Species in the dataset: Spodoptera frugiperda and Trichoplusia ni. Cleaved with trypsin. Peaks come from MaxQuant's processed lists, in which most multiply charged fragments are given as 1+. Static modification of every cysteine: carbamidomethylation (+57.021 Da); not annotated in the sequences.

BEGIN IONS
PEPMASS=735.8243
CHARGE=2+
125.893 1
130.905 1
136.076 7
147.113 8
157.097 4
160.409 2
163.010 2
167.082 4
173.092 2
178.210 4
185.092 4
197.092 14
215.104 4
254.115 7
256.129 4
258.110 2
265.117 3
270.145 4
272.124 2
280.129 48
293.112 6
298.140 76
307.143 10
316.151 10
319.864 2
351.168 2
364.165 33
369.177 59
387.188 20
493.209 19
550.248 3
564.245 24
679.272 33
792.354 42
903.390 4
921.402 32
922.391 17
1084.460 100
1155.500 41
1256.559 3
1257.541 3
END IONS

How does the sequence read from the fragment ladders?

With m/z 735.8243 and charge 2+, the precursor has a neutral mass of 1469.634 Da.

Reading from the C-terminal end, the y series starts at water plus a proton (19.018):
y1 147.113: +128.095 = K
y2 307.143: +160.030 = C(+57.02)
y3 364.165: +57.022 = G
y4 493.209: +129.044 = E
y5 564.245: +71.036 = A
y6 679.272: +115.027 = D
y7 792.354: +113.082 = L/I
y8 921.402: +129.048 = E
y9 1084.460: +163.058 = Y
y10 1155.500: +71.040 = A
y11 1256.559: +101.059 = T
Spacing between the final y ion and MH+: 214.08 = a gap that fits D + V (order open)

b series, read from the N-terminus, beginning at a proton (1.007):
b2 215.104: +214.097 = a gap that fits D + V (order open)
b3 316.151: +101.047 = T
b4 387.188: +71.037 = A
b5 550.248: +163.060 = Y

The steps fix [214.097 Da]TAYELDAEGCK, where a mass stands for residues that they leave open. Mass does not tell L from I, so L stands for either.

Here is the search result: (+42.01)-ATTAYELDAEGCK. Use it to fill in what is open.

214.097 Da is (+42.01)-AT, whose residues add up to 214.095.
Its calculated mass is 1469.634 Da, and the precursor gives 1469.634.

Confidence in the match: confident
Peak annotations:
| m/z | ion |
|---|---|
| 136.08 | Y immonium |
| 147.11 | y1 |
| 173.09 | internal-TA |
| 197.09 | b2-H2O |
| 215.10 | b2 |
| 258.11 | internal-AEG |
| 265.12 | internal-YE-CO |
| 293.11 | internal-YE |
| 298.14 | b3-H2O |
| 307.14 | y2 |
| 316.15 | b3 |
| 364.17 | y3 |
| 369.18 | b4-H2O |
| 387.19 | b4 |
| 493.21 | y4 |
| 550.25 | b5 |
| 564.25 | y5 |
| 679.27 | y6 |
| 792.35 | y7 |
| 903.39 | y8-H2O |
| 921.40 | y8 |
| 1084.46 | y9 |
| 1155.50 | y10 |
| 1256.56 | y11 |